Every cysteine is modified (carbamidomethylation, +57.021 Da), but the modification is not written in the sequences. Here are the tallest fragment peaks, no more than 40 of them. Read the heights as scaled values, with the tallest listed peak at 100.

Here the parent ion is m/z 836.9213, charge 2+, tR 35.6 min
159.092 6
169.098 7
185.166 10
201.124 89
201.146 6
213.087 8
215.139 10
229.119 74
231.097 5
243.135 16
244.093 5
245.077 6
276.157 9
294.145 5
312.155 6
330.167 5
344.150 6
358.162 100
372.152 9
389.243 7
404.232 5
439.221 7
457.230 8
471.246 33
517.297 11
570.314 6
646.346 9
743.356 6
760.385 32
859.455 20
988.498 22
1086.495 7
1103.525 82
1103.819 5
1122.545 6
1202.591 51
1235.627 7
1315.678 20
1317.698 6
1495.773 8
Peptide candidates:
1. DLELVDEVNEQLEK (99%)
Mass error: +4.6 ppm
Measured neutral mass: 1671.828 Da
Order not shown by the fragments: D1-L2, E13-K14
Assigned peaks:
159.092 6 ?
169.098 7 ?
185.166 10 ?
201.124 89 a2
201.146 6 ?
213.087 8 ?
215.139 10 int. LE-CO
229.119 74 b2
231.097 5 ?
243.135 16 int. LE
244.093 5 int. NE
245.077 6 int. DE
276.157 9 y2
294.145 5 ?
312.155 6 ?
330.167 5 a3
344.150 6 ?
358.162 100 b3
372.152 9 int. NEQ
389.243 7 y3
404.232 5 ?
439.221 7 ?
457.230 8 int. ELVD
471.246 33 b4
517.297 11 y4
570.314 6 b5
646.346 9 y5
743.356 6 y6-NH3
760.385 32 y6
859.455 20 y7
988.498 22 y8
1086.495 7 y9-NH3
1103.525 82 y9
1103.819 5 ?
1122.545 6 ?
1202.591 51 y10
1235.627 7 ?
1315.678 20 y11
1317.698 6 ?
1495.773 8 ?

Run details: Proteolysis was carried out with trypsin. Fragmentation | HCD.